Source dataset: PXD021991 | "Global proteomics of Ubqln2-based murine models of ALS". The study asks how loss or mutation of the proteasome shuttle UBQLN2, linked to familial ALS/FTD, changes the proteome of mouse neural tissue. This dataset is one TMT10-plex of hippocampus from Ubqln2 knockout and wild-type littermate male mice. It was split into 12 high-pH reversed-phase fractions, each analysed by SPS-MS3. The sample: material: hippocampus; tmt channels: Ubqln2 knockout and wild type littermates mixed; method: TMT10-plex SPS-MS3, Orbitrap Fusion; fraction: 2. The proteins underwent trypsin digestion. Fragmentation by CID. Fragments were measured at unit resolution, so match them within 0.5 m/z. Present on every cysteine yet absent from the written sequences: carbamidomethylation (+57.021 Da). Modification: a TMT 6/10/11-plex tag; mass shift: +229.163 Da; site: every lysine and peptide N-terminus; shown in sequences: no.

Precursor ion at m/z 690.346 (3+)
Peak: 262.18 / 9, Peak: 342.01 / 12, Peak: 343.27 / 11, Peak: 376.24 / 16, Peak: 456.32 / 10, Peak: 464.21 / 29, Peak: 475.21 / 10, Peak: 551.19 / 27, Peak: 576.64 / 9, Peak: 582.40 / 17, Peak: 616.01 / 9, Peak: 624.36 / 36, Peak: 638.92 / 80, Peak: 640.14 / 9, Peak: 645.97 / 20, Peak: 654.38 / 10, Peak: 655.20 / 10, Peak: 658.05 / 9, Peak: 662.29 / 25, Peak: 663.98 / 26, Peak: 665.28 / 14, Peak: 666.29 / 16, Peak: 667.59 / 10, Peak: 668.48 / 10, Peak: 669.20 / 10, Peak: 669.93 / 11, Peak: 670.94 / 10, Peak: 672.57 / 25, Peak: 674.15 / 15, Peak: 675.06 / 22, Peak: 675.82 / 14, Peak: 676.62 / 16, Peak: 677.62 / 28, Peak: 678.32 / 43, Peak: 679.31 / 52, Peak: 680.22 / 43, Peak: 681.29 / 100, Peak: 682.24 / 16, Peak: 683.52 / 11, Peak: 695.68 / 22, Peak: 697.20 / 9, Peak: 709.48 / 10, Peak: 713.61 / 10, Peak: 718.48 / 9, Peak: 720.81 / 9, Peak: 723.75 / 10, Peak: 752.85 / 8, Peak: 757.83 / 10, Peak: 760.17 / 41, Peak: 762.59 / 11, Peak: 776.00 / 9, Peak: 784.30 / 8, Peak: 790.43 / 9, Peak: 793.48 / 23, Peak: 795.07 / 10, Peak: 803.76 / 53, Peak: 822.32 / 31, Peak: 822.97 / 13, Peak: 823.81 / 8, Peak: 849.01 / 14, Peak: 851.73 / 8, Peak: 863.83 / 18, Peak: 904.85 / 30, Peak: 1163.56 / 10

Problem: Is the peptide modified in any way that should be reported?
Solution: None.

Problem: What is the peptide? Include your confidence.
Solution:
- LSTGSFPEDLLESDSSR | 99%

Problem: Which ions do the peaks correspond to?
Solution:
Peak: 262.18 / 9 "y2", Peak: 342.01 / 12 "?", Peak: 343.27 / 11 "b1", Peak: 376.24 / 16 "?", Peak: 456.32 / 10 "?", Peak: 464.21 / 29 "y4", Peak: 475.21 / 10 "?", Peak: 551.19 / 27 "y5", Peak: 576.64 / 9 "?", Peak: 582.40 / 17 "b9++", Peak: 616.01 / 9 "?", Peak: 624.36 / 36 "y11++", Peak: 638.92 / 80 "b10++", Peak: 640.14 / 9 "?", Peak: 645.97 / 20 "?", Peak: 654.38 / 10 "?", Peak: 655.20 / 10 "?", Peak: 658.05 / 9 "?", Peak: 662.29 / 25 "y6-H2O", Peak: 663.98 / 26 "?", Peak: 665.28 / 14 "?", Peak: 666.29 / 16 "?", Peak: 667.59 / 10 "?", Peak: 668.48 / 10 "?", Peak: 669.20 / 10 "?", Peak: 669.93 / 11 "?", Peak: 670.94 / 10 "?", Peak: 672.57 / 25 "?", Peak: 674.15 / 15 "?", Peak: 675.06 / 22 "?", Peak: 675.82 / 14 "?", Peak: 676.62 / 16 "?", Peak: 677.62 / 28 "?", Peak: 678.32 / 43 "?", Peak: 679.31 / 52 "?", Peak: 680.22 / 43 "?", Peak: 681.29 / 100 "?", Peak: 682.24 / 16 "?", Peak: 683.52 / 11 "?", Peak: 695.68 / 22 "b11++", Peak: 697.20 / 9 "?", Peak: 709.48 / 10 "?", Peak: 713.61 / 10 "?", Peak: 718.48 / 9 "?", Peak: 720.81 / 9 "?", Peak: 723.75 / 10 "?", Peak: 752.85 / 8 "?", Peak: 757.83 / 10 "?", Peak: 760.17 / 41 "b12++", Peak: 762.59 / 11 "?", Peak: 776.00 / 9 "?", Peak: 784.30 / 8 "?", Peak: 790.43 / 9 "?", Peak: 793.48 / 23 "y7", Peak: 795.07 / 10 "?", Peak: 803.76 / 53 "b13++", Peak: 822.32 / 31 "b6", Peak: 822.97 / 13 "?", Peak: 823.81 / 8 "?", Peak: 849.01 / 14 "?", Peak: 851.73 / 8 "?", Peak: 863.83 / 18 "y16++", Peak: 904.85 / 30 "b15++", Peak: 1163.56 / 10 "b9"

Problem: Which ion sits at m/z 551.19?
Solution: m/z 551.19 represents y5, namely the last 5 residues (SDSSR), charge 1+.

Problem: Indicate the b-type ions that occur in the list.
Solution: b1, b6, b9, b10, b11, b12, b13 and b15.